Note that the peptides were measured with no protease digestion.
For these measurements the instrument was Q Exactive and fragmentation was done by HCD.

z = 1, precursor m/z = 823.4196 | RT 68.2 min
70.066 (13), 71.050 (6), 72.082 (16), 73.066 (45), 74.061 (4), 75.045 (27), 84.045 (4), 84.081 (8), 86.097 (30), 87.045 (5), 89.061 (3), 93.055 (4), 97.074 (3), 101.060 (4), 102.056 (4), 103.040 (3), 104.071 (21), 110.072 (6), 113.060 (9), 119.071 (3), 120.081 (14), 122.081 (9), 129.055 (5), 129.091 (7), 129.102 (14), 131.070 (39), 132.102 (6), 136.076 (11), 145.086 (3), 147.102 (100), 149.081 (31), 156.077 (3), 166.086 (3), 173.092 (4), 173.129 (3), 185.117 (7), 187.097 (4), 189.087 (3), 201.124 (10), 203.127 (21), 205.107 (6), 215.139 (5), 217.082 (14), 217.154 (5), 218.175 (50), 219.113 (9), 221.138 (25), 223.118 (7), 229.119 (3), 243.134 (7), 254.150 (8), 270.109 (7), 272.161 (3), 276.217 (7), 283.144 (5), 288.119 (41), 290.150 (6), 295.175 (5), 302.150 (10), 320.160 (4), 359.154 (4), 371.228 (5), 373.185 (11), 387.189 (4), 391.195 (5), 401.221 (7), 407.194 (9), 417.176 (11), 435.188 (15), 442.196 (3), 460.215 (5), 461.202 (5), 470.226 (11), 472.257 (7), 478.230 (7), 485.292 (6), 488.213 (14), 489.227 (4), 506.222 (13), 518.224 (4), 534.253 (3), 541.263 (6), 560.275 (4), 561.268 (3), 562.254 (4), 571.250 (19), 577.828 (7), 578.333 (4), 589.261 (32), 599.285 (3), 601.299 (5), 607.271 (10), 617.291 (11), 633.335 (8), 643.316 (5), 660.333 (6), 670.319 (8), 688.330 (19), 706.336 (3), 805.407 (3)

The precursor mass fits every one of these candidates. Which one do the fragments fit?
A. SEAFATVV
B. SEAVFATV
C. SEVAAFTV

Candidate A.

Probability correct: 99%
Fragment assignments: y2 = 217.154 | b2 = 217.082 | b3 = 288.119 | b4 = 435.188 | b5 = 506.222 | b6 = 607.271 | b7 = 706.336 | y4-H2O = 371.228 | b4-H2O = 417.176 | b5-H2O = 488.213 | b6-H2O = 589.261 | b7-H2O = 688.330 | a2 = 189.087 | a4 = 407.194 | a5 = 478.230 | parent-H2O = 805.407 | int(ATV-H2O) = 254.150 | int(ATV) = 272.161 | int(AFA) = 290.150 | int(FAT-H2O) = 302.150 | int(FAT) = 320.160 | int(AFAT) = 391.195 | imm(V) = 72.082 | imm(T) = 74.061 | imm(E-H2O) = 84.045 | imm(E) = 102.056 | imm(F) = 120.081